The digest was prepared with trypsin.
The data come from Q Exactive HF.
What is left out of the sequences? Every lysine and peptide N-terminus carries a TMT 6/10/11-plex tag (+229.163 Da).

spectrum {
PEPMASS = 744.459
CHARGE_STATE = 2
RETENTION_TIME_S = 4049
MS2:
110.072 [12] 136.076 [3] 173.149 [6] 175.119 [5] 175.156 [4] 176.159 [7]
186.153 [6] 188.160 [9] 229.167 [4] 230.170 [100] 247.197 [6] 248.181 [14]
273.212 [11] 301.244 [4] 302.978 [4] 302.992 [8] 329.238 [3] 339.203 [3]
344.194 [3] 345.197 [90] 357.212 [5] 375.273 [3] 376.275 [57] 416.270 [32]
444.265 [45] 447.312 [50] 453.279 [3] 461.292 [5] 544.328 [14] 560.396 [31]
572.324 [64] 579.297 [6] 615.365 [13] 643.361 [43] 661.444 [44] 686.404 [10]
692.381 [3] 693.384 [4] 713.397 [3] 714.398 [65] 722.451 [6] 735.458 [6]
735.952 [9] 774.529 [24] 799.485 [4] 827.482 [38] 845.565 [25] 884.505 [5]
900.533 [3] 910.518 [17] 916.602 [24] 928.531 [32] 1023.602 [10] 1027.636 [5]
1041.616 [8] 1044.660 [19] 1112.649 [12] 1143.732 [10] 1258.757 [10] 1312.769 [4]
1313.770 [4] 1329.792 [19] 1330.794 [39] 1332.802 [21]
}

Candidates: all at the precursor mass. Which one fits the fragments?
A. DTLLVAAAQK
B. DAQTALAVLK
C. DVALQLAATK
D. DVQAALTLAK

Candidate D: DVQAALTLAK. Matched b and y ions by option: 4 for A, 4 for B, 6 for C and 18 for D.

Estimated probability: 99%
Peak assignments: 230.17 tag ion, 345.20 b1, 357.21 int(AALT), 376.28 y1, 416.27 a2, 444.27 b2, 447.31 y2, 544.33 a3, 560.40 y3, 572.32 b3, 615.37 a4, 643.36 b4, 661.44 y4, 686.40 a5, 714.40 b5, 735.46 precursor-H2O++, 735.95 precursor-NH3++, 774.53 y5, 799.49 a6, 827.48 b6, 845.57 y6, 900.53 a7, 910.52 b7-H2O, 916.60 y7, 928.53 b7, 1023.60 b8-H2O, 1027.64 y8-NH3, 1041.62 b8, 1044.66 y8, 1112.65 b9, 1143.73 y9